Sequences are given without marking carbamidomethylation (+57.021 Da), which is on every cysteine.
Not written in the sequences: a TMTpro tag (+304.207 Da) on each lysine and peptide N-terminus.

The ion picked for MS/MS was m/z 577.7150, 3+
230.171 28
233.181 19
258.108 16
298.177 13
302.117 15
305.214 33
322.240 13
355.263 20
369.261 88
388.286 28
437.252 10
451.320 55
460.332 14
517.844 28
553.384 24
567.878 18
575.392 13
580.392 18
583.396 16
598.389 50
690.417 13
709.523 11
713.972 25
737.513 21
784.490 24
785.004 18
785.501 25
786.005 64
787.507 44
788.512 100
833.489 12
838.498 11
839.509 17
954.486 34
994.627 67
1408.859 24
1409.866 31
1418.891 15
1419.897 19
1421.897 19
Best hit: KPLSVFK
ID confidence: 99%
Other candidates: none in contention
PTMs: only the fixed ones | Formula: C64[13C]21H142N12[15N]6O18 | Theoretical neutral mass: 1730.1276 Da | Matched intensity: 35% | Protein match: Motile sperm domain-containing protein 2 (MOSPD2, Q8NHP6) | Location: 318-324 | Order not shown by the fragments: P2-L3
Fragment assignments: y1 451.320, y2 598.389, y4 784.490, y6 994.627, b1 737.513, b1^2 369.261, b4^2 517.844, a1 709.523, PLS internal 298.177, tag ion 305.214

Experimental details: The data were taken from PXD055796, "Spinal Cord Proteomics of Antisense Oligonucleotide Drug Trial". Biological source: Homo sapiens. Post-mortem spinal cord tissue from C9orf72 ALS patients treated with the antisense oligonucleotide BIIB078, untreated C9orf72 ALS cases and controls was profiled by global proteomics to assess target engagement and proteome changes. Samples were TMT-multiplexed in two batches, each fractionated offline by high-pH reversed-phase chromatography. The sample: run type: fraction series; material: spinal cord tissue; extract: high-pH reversed-phase peptide fraction; fraction: 57. The sample was digested using trypsin. Instrument: Orbitrap Astral, HCD.